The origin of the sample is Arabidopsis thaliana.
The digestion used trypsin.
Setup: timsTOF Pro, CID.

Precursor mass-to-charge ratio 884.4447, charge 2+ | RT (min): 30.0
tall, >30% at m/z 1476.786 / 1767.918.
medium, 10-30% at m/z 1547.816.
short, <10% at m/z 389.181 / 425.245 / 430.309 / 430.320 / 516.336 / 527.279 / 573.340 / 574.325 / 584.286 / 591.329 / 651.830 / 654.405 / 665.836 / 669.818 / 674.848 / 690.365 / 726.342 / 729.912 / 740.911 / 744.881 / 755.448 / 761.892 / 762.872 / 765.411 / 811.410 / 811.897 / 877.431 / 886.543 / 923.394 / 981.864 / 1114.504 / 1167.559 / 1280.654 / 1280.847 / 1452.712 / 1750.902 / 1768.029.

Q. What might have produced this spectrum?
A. GYAPVLDC[+57.0215]HTSHIAVK
Match probability: 99%

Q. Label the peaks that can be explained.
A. b4 = 389.18, internal PVLD = 425.25, y4 = 430.31, y10(2+) = 584.29, y6 = 654.41, b12(2+) = 669.82, y12(2+) = 690.37, b13(2+) = 726.34, y7 = 755.45, y14-H2O(2+) = 765.41, b15(2+) = 811.41, b10 = 1114.50, y10 = 1167.56, y11 = 1280.65, y13 = 1476.79, y14 = 1547.82

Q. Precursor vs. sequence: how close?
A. Calculation gives m/z 884.4460, hence an error of -1.4 ppm.

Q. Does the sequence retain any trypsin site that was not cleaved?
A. No, none.

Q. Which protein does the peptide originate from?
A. Elongation factor 1-alpha 1 (A1, P0DH99), residues 344 to 359 (shared; other genes: 5).

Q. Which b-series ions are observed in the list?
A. b4, b10, b12, b13 and b15.